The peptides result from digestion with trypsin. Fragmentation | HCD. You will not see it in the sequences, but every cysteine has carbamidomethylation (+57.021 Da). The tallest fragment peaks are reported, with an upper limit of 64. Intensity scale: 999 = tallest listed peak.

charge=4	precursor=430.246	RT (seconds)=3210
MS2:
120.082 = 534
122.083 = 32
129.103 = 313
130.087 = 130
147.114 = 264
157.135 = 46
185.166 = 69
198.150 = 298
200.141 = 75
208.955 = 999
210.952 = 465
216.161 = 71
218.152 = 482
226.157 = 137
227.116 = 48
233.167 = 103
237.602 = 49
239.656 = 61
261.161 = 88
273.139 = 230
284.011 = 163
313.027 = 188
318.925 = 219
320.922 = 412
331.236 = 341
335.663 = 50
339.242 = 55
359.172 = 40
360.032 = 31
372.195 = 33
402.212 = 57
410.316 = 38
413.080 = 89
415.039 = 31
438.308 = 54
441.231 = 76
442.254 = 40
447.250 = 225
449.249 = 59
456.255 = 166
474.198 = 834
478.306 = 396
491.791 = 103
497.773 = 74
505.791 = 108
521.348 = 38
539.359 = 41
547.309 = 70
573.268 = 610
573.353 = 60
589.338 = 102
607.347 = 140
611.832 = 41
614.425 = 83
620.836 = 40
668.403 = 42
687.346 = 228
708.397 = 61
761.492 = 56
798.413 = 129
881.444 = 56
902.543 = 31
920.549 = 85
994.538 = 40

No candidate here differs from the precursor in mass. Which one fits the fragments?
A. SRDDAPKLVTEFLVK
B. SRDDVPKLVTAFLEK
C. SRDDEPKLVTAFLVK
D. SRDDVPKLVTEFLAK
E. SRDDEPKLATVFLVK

SRDDVPKLVTEFLAK, option D. Looking at matched b and y ions, we get 4 for A, 13 for B, 4 for C, 18 for D and 4 for E.

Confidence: secure
Assignments:
imm(F)	120.082
y1-H2O	129.103
y1-NH3	130.087
y1	147.114
y2-H2O	200.141
y2	218.152
PK internal	226.157
b2-NH3	227.116
FL-CO internal	233.167
b4²⁺	237.602
y4²⁺	239.656
FL internal	261.161
y3	331.236
b6²⁺	335.663
PKL internal	339.242
b3	359.172
VPKL internal	438.308
b8-H2O²⁺	447.250
b8²⁺	456.255
b4	474.198
y4	478.306
b9²⁺	505.791
PKLVT internal	539.359
b10-H2O²⁺	547.309
b5	573.268
y10²⁺	573.353
y5-H2O	589.338
y5	607.347
b11-H2O²⁺	611.832
b11²⁺	620.836
PKLVTE internal	668.403
y6	708.397
b7	798.413
y8-H2O	902.543
y8	920.549